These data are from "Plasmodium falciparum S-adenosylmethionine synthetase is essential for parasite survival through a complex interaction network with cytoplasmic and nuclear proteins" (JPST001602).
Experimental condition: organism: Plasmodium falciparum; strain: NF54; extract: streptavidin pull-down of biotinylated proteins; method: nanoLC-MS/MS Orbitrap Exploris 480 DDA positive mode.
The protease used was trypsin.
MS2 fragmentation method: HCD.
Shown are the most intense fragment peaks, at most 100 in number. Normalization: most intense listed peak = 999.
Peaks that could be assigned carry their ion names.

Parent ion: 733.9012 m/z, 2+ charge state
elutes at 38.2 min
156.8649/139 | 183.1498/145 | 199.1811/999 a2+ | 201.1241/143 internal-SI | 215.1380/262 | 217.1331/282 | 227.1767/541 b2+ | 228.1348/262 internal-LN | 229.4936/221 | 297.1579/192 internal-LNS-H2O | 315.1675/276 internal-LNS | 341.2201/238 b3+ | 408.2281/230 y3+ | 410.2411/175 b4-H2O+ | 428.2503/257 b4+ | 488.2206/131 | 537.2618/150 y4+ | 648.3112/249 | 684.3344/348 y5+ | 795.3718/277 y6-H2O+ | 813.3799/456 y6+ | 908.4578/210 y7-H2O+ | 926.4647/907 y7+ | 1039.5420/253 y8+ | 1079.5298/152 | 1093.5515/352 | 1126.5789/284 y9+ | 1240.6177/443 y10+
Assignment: ILNSIIEFENFK
Est. probability: 0.99
Mods: none; Calculated monoisotopic mass: 1465.7817 Da; Error: +4.2 ppm; Explained intensity: 77%; Cleavages seen: 8 of 11